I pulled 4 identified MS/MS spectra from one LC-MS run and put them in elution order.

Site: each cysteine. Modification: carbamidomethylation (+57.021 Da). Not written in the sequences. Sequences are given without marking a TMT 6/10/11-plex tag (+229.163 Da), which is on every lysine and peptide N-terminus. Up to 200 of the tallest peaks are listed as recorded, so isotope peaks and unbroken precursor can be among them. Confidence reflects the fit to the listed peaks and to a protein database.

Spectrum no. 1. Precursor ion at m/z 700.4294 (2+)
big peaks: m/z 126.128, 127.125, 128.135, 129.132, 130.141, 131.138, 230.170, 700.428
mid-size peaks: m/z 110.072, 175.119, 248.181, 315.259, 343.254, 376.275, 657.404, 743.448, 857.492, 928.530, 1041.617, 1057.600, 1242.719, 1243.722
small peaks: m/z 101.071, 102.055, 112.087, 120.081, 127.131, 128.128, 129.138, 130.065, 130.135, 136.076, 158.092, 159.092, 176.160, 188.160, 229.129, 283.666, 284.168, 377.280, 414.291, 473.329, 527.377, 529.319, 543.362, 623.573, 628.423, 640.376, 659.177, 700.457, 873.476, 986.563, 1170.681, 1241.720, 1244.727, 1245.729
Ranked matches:
#1 IALTDNALIAR 99%
Explained intensity: 82%
Assigned peaks:
- 127.125: reporter ion
- 700.428: parent++
- 230.170: tag ion
- 129.132: reporter ion
- 131.138: reporter ion
- 126.128: reporter ion
- 130.141: reporter ion
- 128.135: reporter ion
- 175.119: y1
- 657.404: y6
- 1057.600: y10
- 857.492: b6
- 928.530: b7
- 343.254: b1
- 315.259: a1
- 1041.617: b8
- 743.448: b5
- 414.291: b2
- 128.128: reporter ion
- 130.135: reporter ion
- 986.563: y9
- 127.131: reporter ion
- 158.092: y1-NH3
- 640.376: y6-NH3
- 112.087: imm(R-NH3)
- 129.138: reporter ion
- 873.476: y8
- 527.377: b3
- 543.362: y5
- 229.129: y2-NH3
- 628.423: b4

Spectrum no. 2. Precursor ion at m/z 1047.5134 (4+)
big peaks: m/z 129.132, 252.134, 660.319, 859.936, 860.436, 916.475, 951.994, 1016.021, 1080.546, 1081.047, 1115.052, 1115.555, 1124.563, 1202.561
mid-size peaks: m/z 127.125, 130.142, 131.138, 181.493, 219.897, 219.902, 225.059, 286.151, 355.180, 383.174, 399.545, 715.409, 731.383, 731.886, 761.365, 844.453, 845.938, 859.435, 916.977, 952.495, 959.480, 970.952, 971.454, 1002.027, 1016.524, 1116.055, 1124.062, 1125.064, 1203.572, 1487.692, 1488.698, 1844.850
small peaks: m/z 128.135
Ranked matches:
#1 WEDTVEKDQELAQESPPGMAGVENEDEAELNLR 90%
Explained intensity: 87%
Assigned peaks:
- 859.936: b10++
- 1115.555: b15-H2O++ isotope
- 916.475: b11++
- 1124.563: b15++ isotope
- 660.319: b3
- 1115.052: b15-H2O++
- 860.436: b10++ isotope
- 252.134: int PPG
- 1202.561: y10
- 129.132: reporter ion
- 1080.546: b14++
- 1081.047: b14++ isotope
- 1016.021: b13++
- 951.994: b12++
- 952.495: b12++ isotope
- 127.125: reporter ion
- 130.142: reporter ion
- 1124.062: b15++
- 970.952: y18++
- 1016.524: b13++ isotope
- 731.383: b8++
- 971.454: y18++ isotope
- 1487.692: y13
- 731.886: b8++ isotope
- 959.480: y8
- 715.409: y6
- 1203.572: y10 isotope
- 1488.698: y13 isotope
- 844.453: y7
- 761.365: b4
- 1116.055: b15-H2O++ 2nd isotope
- 383.174: int PPGM
- 1125.064: b15++ 2nd isotope
- 916.977: b11++ isotope
- 131.138: reporter ion
- 128.135: reporter ion

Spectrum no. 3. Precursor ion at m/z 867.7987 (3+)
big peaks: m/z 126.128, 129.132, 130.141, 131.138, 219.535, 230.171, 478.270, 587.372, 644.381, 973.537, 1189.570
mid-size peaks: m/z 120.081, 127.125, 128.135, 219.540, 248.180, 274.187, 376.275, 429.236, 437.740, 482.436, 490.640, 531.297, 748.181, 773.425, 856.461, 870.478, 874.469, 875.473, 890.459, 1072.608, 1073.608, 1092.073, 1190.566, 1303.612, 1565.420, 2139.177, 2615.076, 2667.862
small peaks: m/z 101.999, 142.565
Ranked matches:
#1 SDVLETVVLINPSDEAVSTEVR 90%
Explained intensity: 57%
Assigned peaks:
- 129.132: reporter ion
- 230.171: tag ion
- 131.138: reporter ion
- 130.141: reporter ion
- 644.381: b4
- 126.128: reporter ion
- 973.537: b7
- 1189.570: y11
- 128.135: reporter ion
- 856.461: b6-H2O
- 429.236: int ETVV
- 1303.612: y12
- 127.125: reporter ion
- 773.425: b5
- 874.469: b6
- 1073.608: b8 isotope
- 1072.608: b8
- 274.187: y2
- 890.459: y8
- 1190.566: y11 isotope
- 531.297: b3

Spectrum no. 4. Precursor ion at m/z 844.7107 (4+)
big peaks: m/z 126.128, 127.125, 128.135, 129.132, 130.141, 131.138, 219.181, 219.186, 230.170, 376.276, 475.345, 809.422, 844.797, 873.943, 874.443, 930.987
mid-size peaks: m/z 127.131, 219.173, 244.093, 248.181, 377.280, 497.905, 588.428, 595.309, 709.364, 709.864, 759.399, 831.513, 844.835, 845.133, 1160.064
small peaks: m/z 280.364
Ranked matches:
#1 QEDKDDLDVTELTNEDLLDQLVK 90%
Explained intensity: 75%
Assigned peaks:
- 126.128: reporter ion
- 131.138: reporter ion
- 127.125: reporter ion
- 376.276: y1
- 128.135: reporter ion
- 129.132: reporter ion
- 475.345: y2
- 130.141: reporter ion
- 230.170: tag ion
- 873.943: b11++
- 874.443: b11++ isotope
- 809.422: b10++
- 709.364: b8++
- 595.309: b6++
- 244.093: int NE
- 1160.064: b16++
- 588.428: y3
- 709.864: b8++ isotope
- 831.513: y5
- 127.131: reporter ion
- 377.280: y1 isotope

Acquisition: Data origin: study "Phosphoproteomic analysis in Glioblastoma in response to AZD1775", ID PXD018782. Sampled organism(s): Homo sapiens. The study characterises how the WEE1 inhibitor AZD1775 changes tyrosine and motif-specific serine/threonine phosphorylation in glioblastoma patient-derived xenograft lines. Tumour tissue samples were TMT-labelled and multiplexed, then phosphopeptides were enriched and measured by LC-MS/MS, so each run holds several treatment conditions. The digestion used trypsin. For these spectra the fragmentation method was HCD.